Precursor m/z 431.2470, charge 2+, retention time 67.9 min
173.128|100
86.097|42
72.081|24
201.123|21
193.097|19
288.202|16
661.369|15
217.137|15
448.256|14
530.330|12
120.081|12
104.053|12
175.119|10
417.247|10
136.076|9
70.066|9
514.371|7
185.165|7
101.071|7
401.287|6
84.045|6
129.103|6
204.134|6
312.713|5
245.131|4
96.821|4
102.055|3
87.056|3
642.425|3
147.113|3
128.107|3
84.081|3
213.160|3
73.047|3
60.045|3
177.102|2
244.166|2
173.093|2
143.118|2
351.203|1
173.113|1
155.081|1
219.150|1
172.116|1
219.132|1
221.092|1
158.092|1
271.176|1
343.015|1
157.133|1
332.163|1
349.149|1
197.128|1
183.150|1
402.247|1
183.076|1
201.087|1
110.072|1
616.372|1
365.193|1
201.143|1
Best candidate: SIMIEIR
Estimated probability: 0.99
PTMs: none; Elemental formula: C37H68N10O11S; Mass error: +0.5 ppm; Cleavages seen: 5 of 6; Protein match: Succinate dehydrogenase flavoprotein subunit (sdhA, P0AC43); Neutral mass: 860.479 Da
Explained peaks: 173.128 a2 | 86.097 imm(L/I) | 201.123 b2 | 288.202 y2 | 661.369 y5 | 217.137 int. IM-CO | 530.330 y4 | 104.053 imm(M) | 175.119 y1 | 417.247 y3 | 84.045 imm(E-H2O) | 245.131 int. IM | 102.055 imm(E) | 60.045 a1 | 158.092 y1-NH3 | 271.176 y2-NH3 | 332.163 b3
Another precursor seems to contribute: GYQLILR, 2+, precursor 431.76. Ions: 221.092 b2 | 349.149 b3 | 401.287 y3 | 514.371 y4 | 642.425 y5

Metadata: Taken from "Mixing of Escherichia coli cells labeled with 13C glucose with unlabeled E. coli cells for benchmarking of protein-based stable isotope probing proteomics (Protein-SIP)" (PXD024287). The material is from Escherichia coli. The sample: strain: K-12; material: cell pellet; medium: M9 minimal medium with glucose. Proteolysis: trypsin. The mass spectrometer used was Q Exactive Plus, with HCD as the fragmentation method.